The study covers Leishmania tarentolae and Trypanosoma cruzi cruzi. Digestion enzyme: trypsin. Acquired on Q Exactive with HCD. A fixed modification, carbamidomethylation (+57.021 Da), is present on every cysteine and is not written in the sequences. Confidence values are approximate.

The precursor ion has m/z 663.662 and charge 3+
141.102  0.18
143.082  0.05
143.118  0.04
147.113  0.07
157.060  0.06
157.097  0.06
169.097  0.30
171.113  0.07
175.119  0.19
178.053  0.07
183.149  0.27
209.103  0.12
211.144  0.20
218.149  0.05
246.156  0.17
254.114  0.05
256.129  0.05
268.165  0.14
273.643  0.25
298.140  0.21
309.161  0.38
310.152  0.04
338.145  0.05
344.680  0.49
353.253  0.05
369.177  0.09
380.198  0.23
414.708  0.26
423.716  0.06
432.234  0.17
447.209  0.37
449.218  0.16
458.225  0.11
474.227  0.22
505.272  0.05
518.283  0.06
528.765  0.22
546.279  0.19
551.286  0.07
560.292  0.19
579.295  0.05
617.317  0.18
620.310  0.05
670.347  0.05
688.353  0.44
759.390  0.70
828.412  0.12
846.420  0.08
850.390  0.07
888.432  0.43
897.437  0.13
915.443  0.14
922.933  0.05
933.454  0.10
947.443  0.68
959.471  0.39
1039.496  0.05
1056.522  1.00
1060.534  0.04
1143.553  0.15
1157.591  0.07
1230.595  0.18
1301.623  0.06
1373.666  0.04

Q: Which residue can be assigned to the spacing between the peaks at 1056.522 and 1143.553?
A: The match is serine (S): gap 87.031, residue mass 87.032.

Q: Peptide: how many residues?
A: 19 residues.

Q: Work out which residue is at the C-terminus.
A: It is arginine (R).

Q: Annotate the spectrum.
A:
mz,ion
175.119,y1
246.156,y2
432.234,y3
560.292,y4
888.432,y7
959.471,y8
1056.522,y9
528.765,y9^2
1143.553,y10
209.103,b2
310.152,b3
447.209,b4
546.279,b5
273.643,b5^2
617.317,b6
309.161,b6^2
688.353,b7
344.680,b7^2
759.390,b8
380.198,b8^2
846.420,b9
423.716,b9^2
933.454,b10
1230.595,b13
1301.623,b14
1039.496,y9-NH3
670.347,b7-H2O
828.412,b9-H2O
414.708,b9-H2O^2
915.443,b10-H2O
458.225,b10-H2O^2
518.283,a5
141.102,int PA-CO
143.082,int AA
143.118,int VA-CO
169.097,int PA
171.113,int VA
256.129,int SPA
298.140,int PAE
369.177,int PAEA

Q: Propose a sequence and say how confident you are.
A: {"HATHVAAASSPAEAQQWAR": "secure"}

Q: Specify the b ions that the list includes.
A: b2, b3, b4, b5, b6, b7, b8, b9, b10, b13 and b14.

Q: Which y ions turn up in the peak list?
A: y1, y2, y3, y4, y7, y8, y9 and y10.

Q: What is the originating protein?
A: Uncharacterized protein (LtaPh_0501201, A0A640K9T8, Leishmania tarentolae), residues 92 to 110.